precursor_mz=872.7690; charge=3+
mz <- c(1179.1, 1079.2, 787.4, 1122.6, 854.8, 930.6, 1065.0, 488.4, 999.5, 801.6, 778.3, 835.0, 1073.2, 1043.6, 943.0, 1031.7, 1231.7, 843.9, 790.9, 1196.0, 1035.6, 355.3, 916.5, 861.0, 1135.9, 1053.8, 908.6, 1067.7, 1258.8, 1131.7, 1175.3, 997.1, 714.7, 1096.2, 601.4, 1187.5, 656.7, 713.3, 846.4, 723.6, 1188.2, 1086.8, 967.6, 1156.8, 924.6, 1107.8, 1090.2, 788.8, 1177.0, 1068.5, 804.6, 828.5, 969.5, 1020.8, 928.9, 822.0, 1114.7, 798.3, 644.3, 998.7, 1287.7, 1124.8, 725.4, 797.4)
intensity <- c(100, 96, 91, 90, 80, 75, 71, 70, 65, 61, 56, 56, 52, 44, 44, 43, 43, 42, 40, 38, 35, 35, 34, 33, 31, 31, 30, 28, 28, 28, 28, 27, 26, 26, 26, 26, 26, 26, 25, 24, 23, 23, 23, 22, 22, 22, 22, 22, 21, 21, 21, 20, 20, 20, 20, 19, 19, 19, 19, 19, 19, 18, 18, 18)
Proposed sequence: LQISPEETEEMANTLESILDFAK(+8.01)
Match confidence: firm
Mods: a heavy SILAC label on K23
Formula: C107[13C]6H182N24[15N]2O42S
Monoisotopic mass: 2615.2768 Da
Precursor error: +3.2 ppm
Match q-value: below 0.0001
Protein match: Aspartyl/glutamyl-tRNA(Asn/Gln) amidotransferase subunit C (gatC, A6QIC9)
Residues: 18-40
Precursor neutral mass: 2615.285 Da
Stretches of unproven order: L1-Q2, S4-E7, T8-M11, N13-T14, S17-I18
Fragment assignments:
- b14++, 787.4
- b20++, 1122.6
- y8, 930.6
- b19++, 1065.0
- y4, 488.4
- b18-H2O++ or a9, 999.5
- y7, 801.6
- b15-H2O++, 835.0
- y9, 1043.6
- b17-H2O++, 943.0
- b22++, 1231.7
- b15++, 843.9
- b21++, 1196.0
- b3, 355.3
- b16++, 908.6
- y11, 1258.8
- y20++, 1131.7
- y5, 601.4
- y21++, 1188.2
- b11++, 644.3
- b11, 1287.7
- b7, 797.4

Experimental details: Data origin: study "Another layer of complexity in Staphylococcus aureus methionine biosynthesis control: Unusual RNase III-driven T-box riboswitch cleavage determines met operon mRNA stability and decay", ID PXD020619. In terms of species, the sample is from Staphylococcus aureus subsp. aureus str. Newman. The sample was digested using trypsin. Fragmentation used: CID. Low-resolution MS/MS; allow 0.5 m/z on fragment masses.